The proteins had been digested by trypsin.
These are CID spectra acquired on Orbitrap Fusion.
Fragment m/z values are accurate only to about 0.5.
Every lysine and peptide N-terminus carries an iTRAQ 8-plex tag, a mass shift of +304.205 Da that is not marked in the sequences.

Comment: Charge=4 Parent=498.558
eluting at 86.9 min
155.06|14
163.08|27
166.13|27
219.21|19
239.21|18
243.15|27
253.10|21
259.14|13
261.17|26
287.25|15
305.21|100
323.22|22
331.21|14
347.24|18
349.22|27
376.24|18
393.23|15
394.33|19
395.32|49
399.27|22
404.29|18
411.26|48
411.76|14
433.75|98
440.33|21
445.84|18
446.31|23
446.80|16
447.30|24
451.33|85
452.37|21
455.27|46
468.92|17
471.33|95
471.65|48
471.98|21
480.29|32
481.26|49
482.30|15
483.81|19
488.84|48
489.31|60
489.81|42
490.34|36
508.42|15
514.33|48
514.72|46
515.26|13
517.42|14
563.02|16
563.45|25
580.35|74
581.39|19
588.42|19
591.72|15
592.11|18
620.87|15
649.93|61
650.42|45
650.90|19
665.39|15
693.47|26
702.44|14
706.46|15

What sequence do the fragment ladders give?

A precursor at m/z 498.558 with charge 4+ means a neutral mass of 1990.203 Da.

Series: y; read from: C-terminus; start: water plus a proton (19.018):
y1 451.33: +432.31 = K(+304.21)
y2 580.35: +129.02 = E
y3 693.47: +113.12 = L/I
From: last y ion; to: whole peptide (MH+); difference: 1297.74 = a gap (residues unknown)

Take a proton (1.007) as the start and read the b series from the N-terminus:
b1 404.29: +403.28 = V with the terminal +304.21
b2 517.42: +113.13 = L/I
b3 588.42: +71.00 = A

b 588.42 plus y 693.47 differs from the neutral mass plus two protons by 710.33 = a gap (residues unknown)

So far the sequence reads VLA[710.33 Da]LEK, with masses in place of the unread parts. Mass does not tell L from I, so L stands for either.

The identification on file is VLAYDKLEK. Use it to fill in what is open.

YDK(itraq8) weighs 710.391, for the gap of 710.33.
Calculated mass 1990.223 Da; observed 1990.203 Da.

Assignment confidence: 99%
Matched peaks:
404.29,b1
433.75,b5²⁺
451.33,y1
452.37,y1 M+1
489.31,a2
517.42,b2
580.35,y2
581.39,y2 M+1
588.42,b3
620.87,y5²⁺
649.93,b6²⁺
693.47,y3
702.44,y6²⁺
706.46,b7²⁺